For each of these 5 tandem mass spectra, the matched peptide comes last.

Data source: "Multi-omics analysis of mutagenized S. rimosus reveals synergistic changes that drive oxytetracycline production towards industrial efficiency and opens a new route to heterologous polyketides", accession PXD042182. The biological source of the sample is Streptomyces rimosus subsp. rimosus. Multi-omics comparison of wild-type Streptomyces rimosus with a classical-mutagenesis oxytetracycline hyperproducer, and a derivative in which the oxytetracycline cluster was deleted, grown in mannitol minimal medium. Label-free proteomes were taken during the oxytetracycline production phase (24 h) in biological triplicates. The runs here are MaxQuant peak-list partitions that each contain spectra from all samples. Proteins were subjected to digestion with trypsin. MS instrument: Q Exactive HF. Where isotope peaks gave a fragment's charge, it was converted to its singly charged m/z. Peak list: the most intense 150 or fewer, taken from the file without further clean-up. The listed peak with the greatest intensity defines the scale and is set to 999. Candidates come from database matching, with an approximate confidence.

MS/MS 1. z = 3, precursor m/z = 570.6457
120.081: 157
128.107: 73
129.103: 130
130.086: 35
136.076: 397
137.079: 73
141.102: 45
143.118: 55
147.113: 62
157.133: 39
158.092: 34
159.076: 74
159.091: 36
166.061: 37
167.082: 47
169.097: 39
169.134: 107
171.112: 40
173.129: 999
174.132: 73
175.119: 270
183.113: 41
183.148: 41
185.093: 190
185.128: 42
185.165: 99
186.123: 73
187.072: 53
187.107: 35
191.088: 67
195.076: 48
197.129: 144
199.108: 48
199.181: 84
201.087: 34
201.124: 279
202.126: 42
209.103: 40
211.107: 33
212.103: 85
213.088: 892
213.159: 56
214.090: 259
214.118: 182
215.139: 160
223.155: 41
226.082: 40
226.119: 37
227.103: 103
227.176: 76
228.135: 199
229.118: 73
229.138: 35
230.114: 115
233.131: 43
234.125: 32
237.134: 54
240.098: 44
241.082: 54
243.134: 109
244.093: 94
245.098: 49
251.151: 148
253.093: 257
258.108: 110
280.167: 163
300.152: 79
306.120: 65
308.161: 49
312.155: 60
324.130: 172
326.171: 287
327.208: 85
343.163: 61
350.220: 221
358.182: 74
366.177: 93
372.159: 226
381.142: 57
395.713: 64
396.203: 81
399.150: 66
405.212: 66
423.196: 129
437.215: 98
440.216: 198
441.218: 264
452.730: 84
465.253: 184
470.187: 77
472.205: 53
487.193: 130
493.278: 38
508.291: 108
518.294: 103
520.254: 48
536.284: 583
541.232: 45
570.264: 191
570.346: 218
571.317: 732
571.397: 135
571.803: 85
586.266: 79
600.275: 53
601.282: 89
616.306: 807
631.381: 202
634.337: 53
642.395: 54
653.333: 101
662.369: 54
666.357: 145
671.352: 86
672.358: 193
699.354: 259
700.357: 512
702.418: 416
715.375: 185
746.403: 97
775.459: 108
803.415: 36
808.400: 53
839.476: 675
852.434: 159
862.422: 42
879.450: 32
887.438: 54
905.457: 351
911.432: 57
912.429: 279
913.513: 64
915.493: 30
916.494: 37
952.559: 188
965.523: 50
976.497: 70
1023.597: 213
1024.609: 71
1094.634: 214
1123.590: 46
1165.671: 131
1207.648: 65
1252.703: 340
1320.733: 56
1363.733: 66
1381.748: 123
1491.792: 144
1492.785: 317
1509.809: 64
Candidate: TVQESAAALHALLTER [almost certain, 99%]
Interpreted peaks:
y1-NH3 158.092
a2 173.129
a2 M+1 174.132
y1 175.119
b2-H2O 183.113
b2 201.124
b2 M+1 202.126
SAA-H2O internal 212.103
AAA internal 214.118
SAA internal 230.114
b3-NH3 312.155
y3 405.212
b4-H2O 440.216
y4 518.294
y5 631.381
y6 702.418
y14-H2O++ 746.403
y7 839.476
y8 952.559
y9 1023.597
y10 1094.634
y11 1165.671
y12 1252.703
y13-H2O 1363.733
y13 1381.748
y14-H2O 1491.792
y14-NH3 1492.785
y14 1509.809

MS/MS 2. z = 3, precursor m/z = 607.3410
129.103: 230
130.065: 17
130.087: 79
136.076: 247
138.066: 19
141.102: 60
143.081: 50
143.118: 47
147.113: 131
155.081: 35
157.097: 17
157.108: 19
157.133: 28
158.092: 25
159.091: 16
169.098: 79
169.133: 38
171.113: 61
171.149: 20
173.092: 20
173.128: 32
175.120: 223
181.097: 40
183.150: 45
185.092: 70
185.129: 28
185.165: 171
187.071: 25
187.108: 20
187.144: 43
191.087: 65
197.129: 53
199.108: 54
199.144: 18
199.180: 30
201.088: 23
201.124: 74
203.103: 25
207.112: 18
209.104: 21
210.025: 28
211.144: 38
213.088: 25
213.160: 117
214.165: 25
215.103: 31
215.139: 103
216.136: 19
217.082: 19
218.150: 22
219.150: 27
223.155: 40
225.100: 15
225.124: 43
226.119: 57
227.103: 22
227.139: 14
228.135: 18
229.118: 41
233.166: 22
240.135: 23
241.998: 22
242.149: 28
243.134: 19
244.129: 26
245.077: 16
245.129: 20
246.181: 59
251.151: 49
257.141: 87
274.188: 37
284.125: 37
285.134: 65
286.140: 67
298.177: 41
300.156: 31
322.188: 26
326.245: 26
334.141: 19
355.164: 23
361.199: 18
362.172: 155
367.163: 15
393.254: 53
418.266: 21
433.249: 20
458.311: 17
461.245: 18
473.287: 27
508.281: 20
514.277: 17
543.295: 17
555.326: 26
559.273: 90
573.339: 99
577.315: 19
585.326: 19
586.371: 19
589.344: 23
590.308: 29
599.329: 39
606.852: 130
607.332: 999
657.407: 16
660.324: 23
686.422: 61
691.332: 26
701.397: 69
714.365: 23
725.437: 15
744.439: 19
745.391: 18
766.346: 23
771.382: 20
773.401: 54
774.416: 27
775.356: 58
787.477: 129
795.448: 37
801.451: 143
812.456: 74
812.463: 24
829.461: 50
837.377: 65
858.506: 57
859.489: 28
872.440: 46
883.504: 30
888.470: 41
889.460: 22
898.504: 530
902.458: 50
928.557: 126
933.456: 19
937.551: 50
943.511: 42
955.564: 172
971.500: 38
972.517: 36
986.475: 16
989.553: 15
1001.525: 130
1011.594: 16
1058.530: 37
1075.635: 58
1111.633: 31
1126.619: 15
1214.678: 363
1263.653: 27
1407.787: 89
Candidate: ELGLPLAHTYHALGTVK [highly likely, 90%]
Interpreted peaks:
y1-H2O 129.103
y1-NH3 130.087
imm(Y) 136.076
y1 147.113
a2 215.139
b2-H2O 225.124
b2 243.134
y2 246.181
b3 300.156
y11-H2O++ 590.308
y11++ 599.329
y7 725.437
y9-NH3 972.517
y9 989.553
y10 1126.619
y13 1407.787

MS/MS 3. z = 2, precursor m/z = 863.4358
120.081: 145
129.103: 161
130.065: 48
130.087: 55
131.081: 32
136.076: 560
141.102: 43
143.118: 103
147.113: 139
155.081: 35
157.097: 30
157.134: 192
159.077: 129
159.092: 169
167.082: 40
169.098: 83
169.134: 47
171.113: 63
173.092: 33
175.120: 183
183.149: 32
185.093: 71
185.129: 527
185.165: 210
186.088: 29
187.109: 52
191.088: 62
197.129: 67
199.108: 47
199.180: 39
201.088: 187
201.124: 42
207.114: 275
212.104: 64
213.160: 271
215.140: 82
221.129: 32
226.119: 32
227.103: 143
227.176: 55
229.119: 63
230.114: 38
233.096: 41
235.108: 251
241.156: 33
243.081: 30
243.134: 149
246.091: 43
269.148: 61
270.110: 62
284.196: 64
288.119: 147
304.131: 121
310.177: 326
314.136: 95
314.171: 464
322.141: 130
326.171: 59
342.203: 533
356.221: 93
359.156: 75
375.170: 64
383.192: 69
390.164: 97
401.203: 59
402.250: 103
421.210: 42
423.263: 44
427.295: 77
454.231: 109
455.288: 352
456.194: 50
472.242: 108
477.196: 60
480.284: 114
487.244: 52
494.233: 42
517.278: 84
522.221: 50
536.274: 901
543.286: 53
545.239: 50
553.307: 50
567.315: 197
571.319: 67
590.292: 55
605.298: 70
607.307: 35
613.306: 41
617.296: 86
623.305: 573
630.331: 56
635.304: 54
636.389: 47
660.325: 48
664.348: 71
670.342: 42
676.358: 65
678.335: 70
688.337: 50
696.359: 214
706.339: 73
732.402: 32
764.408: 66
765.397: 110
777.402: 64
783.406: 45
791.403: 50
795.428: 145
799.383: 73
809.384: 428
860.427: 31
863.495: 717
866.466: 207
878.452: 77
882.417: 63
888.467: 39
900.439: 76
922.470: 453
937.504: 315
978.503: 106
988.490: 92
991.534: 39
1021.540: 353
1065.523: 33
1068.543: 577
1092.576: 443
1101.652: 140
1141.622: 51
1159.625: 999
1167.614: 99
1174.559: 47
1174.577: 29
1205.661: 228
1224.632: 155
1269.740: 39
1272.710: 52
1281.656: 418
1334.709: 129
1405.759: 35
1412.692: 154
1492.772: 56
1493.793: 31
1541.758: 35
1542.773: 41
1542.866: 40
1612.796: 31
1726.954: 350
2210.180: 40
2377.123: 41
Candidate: IAEMGGVMAAVESGYLK [highly likely, 90%]
Interpreted peaks:
y1-H2O 129.103
y1-NH3 130.087
imm(Y) 136.076
y1 147.113
a2 157.134
b2 185.129
MGG internal 246.091
b3 314.171
SGYL internal 421.210
y3 423.263
y4 480.284
y5 567.315
y6 696.359
y7 795.428
y8 866.466
y9 937.504
y10 1068.543
y11 1167.614
y12 1224.632
y13 1281.656
y14 1412.692

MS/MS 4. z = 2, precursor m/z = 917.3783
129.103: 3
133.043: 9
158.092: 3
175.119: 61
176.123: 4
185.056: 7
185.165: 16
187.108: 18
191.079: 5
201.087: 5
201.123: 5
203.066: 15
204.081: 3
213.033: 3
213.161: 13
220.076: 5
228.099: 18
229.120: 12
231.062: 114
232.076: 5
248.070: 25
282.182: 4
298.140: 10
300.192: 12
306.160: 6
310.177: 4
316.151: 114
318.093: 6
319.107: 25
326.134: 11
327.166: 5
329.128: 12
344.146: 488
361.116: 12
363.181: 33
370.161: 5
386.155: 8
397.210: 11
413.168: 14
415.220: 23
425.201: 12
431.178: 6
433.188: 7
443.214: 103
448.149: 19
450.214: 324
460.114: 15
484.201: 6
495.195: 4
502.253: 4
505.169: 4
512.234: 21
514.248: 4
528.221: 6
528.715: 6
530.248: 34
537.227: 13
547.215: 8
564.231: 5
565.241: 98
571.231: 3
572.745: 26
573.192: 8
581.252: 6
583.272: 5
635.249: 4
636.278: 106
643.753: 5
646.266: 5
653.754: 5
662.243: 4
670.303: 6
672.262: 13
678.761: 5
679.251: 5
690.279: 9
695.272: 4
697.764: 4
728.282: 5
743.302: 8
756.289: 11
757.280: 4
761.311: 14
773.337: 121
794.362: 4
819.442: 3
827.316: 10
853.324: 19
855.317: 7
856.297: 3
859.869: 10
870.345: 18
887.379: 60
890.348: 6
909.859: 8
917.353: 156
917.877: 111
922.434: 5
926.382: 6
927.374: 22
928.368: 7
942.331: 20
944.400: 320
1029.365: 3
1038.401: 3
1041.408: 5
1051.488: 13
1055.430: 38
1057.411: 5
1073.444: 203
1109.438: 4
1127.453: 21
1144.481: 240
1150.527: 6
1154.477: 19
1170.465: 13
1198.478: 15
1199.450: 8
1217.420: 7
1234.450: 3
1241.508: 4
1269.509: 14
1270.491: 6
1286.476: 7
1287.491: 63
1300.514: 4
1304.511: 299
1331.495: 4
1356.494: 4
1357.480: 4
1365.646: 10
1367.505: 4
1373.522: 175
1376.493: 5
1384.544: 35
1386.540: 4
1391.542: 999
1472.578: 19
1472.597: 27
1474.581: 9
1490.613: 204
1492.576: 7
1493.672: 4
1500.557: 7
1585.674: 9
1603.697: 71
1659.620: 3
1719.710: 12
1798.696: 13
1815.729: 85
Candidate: DDLVSC[+57.0215]AEGNHADSGMR [almost certain, 99%]
Interpreted peaks:
imm(C(cam)) 133.043
y1-NH3 158.092
y1 175.119
y1 M+1 176.123
LV-CO internal 185.165
VS internal 187.108
AE internal 201.087
DL-CO internal 201.123
a2 203.066
C[+57.0215]A-CO internal 204.081
LV internal 213.161
SC[+57.0215]-CO internal 220.076
DL internal 229.120
b2 231.062
C[+57.0215]A internal 232.076
SC[+57.0215] internal 248.070
LVS-H2O internal 282.182
LVS internal 300.192
y2 306.160
a3 316.151
SC[+57.0215]A internal 319.107
b3-H2O 326.134
b3 344.146
C[+57.0215]AE internal 361.116
y3 363.181
a4 415.220
b4-H2O 425.201
y4-NH3 433.188
b4 443.214
SC[+57.0215]AE internal 448.149
y4 450.214
a5 502.253
b5-H2O 512.234
y10-H2O++ 528.221
y10-NH3++ 528.715
b5 530.248
y10++ 537.227
y11-NH3++ 564.231
y5 565.241
y11++ 572.745
y6 636.278
y12-H2O++ 643.753
b6-H2O 672.262
b6 690.279
b7-H2O 743.302
b15-NH3++ 756.289
b7 761.311
y7 773.337
y16++ 859.869
y8 887.379
y9-H2O 926.382
y9-NH3 927.374
y9 944.400
y10-H2O 1055.430
y10 1073.444
y11-NH3 1127.453
y11 1144.481
b11 1198.478
b12 1269.509
y12-NH3 1287.491
y12 1304.511
y13-H2O 1373.522
b13 1384.544
y13 1391.542
y14-H2O 1472.597
y14 1490.613
y15-H2O 1585.674
y15 1603.697

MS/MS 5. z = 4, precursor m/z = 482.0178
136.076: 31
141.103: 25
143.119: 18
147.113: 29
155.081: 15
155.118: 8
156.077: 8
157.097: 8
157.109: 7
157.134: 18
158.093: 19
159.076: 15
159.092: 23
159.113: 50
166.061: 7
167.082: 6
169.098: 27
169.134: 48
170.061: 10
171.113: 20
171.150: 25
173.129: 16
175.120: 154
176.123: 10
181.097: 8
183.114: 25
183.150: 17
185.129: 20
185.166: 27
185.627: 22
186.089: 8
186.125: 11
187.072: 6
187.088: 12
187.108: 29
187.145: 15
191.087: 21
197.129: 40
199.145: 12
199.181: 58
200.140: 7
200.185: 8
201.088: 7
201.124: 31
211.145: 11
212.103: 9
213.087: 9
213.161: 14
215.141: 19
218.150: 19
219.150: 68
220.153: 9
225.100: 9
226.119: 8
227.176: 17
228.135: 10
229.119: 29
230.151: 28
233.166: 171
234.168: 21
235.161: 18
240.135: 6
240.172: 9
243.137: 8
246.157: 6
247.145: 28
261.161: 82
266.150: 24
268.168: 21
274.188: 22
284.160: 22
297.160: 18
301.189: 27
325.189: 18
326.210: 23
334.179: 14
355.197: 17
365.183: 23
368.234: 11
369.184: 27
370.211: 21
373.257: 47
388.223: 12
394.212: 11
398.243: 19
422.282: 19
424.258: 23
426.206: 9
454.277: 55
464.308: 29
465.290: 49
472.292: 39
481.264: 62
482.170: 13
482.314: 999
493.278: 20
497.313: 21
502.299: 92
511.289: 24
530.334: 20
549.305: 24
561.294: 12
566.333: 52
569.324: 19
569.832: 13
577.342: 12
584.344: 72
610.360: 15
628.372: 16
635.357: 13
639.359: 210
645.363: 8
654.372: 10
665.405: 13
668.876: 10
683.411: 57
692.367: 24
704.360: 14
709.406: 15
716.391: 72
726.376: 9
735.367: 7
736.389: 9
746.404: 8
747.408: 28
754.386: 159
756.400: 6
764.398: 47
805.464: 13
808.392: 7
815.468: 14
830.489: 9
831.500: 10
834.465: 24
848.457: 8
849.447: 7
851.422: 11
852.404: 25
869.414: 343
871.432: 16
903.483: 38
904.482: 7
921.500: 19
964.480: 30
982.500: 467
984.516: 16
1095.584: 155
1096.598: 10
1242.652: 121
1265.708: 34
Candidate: TKAPVSVFLLDDHEVVR [almost certain, 99%]
Interpreted peaks:
AP-CO internal 141.103
y1-H2O 157.109
y1-NH3 158.093
VS-CO internal 159.113
AP internal 169.098
PV-CO internal 169.134
VV-CO internal 171.150
y1 175.120
y1 M+1 176.123
VS internal 187.108
PV internal 197.129
VV internal 199.145
LL-CO internal 199.181
KA internal 200.140
LL-CO internal M+1 200.185
LD-CO internal 201.124
VF-CO internal 219.150
VF-CO internal M+1 220.153
LL internal 227.176
LD internal 229.119
b2 230.151
FL-CO internal 233.166
FL-CO internal M+1 234.168
VF internal 247.145
FL internal 261.161
APV internal 268.168
y2 274.188
b3-NH3 284.160
b3 301.189
SVF internal 334.179
APVS internal 355.197
y6-NH3++ 369.184
y3 373.257
b4 398.243
y7-H2O++ 426.206
b5 497.313
y4 502.299
b6-H2O 566.333
b11-H2O++ 577.342
b6 584.344
y5 639.359
b7-H2O 665.405
b7 683.411
y6 754.386
y15++ 848.457
y7 869.414
y8-H2O 964.480
y8 982.500
y9 1095.584
y10 1242.652